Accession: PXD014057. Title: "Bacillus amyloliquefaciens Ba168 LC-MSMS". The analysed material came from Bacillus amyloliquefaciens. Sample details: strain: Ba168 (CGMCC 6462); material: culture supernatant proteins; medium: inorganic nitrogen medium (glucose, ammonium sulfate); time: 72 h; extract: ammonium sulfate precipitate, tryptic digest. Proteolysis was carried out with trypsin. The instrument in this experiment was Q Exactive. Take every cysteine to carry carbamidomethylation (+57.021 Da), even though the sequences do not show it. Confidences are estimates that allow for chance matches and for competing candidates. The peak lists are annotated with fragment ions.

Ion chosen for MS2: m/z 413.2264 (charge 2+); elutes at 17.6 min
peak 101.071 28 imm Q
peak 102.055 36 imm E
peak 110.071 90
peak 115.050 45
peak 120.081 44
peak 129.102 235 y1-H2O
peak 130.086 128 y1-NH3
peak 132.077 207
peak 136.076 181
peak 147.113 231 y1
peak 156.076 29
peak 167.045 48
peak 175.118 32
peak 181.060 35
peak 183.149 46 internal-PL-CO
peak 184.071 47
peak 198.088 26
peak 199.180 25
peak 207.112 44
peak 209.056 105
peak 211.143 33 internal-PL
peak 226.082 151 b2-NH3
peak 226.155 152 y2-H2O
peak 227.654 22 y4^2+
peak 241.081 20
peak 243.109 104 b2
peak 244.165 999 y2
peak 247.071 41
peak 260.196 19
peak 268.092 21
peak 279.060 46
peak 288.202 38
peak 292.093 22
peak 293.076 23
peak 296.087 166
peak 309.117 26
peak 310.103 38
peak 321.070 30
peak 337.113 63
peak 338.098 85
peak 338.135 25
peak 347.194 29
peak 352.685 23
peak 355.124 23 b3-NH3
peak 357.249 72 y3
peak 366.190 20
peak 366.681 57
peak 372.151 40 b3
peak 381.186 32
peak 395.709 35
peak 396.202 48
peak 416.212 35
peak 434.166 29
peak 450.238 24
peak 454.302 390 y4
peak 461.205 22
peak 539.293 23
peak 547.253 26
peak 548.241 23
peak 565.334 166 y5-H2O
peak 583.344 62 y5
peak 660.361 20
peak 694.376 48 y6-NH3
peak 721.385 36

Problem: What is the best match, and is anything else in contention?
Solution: NQEPLPK - 0.99

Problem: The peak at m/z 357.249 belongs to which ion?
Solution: That's y3 at m/z 357.249, in other words the last 3 residues (LPK), charge 1+.

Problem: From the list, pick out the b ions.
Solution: b2 and b3.